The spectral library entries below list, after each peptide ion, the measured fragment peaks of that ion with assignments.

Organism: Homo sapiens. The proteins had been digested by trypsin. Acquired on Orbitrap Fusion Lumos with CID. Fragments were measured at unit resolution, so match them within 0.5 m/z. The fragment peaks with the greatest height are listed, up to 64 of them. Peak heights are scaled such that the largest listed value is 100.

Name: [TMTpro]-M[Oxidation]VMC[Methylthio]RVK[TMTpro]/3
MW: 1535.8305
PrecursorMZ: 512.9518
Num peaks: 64
187.06 2
197.08 3
215.17 6
267.98 1
276.78 16
310.20 5
311.24 1
328.13 4
329.21 1
341.63 1
350.40 3
368.86 1
376.11 1
391.99 2
410.44 3
419.36 7
427.18 3
428.18 2
441.25 1
451.29 27 y1
452.28 7
469.49 2
470.47 2
478.86 11
479.81 2
483.98 9
484.92 1
492.45 6
493.30 5
496.36 1
497.06 2
498.89 1
500.89 13
506.91 100 p-18^3
507.81 2
520.64 2
521.40 1
529.18 1
529.96 2
534.56 6
543.24 8 y6^2
543.84 12
546.41 4
552.36 24
553.37 9
555.47 15
556.40 2
596.11 5
605.06 22
605.96 3
652.64 5
653.41 1
661.59 39
662.40 8
699.37 2
700.33 2
736.27 1
819.34 1
820.33 1
837.38 5
838.39 4
984.42 8
985.50 6
986.42 1
Probability correct: 90%